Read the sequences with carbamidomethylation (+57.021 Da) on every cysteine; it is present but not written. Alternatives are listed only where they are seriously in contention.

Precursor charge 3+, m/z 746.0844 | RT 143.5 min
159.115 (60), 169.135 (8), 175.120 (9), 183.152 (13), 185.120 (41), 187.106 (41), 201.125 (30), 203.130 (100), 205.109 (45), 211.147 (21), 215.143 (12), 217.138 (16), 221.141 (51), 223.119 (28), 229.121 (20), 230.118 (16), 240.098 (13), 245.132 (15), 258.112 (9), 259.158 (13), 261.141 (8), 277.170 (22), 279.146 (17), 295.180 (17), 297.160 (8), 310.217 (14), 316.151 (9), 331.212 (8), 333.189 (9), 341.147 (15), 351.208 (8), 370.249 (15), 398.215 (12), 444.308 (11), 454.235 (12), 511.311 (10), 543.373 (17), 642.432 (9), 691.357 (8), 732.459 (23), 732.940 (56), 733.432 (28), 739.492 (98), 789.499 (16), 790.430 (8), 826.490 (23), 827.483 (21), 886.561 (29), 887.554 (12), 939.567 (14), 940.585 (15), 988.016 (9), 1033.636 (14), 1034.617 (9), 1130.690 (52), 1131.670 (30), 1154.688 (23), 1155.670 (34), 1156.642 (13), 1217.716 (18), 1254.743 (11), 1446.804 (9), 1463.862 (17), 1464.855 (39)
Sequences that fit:
#1 EVLSFDVTQSPFFPVVLGVR [0.99]
Modified residues: none
Mass error: +16.7 ppm
Bond coverage: 11 of 19
Protein match: Retrotransposon-derived protein PEG10 (PEG10, Q86TG7)
Location: 428-447
Observed mass: 2235.231 Da
Fragment matches: y1 at 175.120, y3 at 331.212, y5 at 543.373, y6 at 642.432, y7 at 739.492, y7^2 at 370.249, y8 at 886.561, y9 at 1033.636, y10 at 1130.690, y11 at 1217.716, y13 at 1446.804, b2 at 229.121, a2 at 201.125, int DVT at 316.151

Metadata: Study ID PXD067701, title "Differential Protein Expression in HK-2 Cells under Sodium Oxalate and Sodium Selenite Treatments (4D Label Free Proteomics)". The sample analysed here came from Homo sapiens. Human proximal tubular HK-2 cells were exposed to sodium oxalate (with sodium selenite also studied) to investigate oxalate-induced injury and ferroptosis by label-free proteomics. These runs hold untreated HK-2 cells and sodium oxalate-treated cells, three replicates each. Conditions of this sample: strain: HK-2; material: cells. The peptides come from proteins digested with trypsin. The fragmentation method was HCD, and the measurements were made on Q Exactive.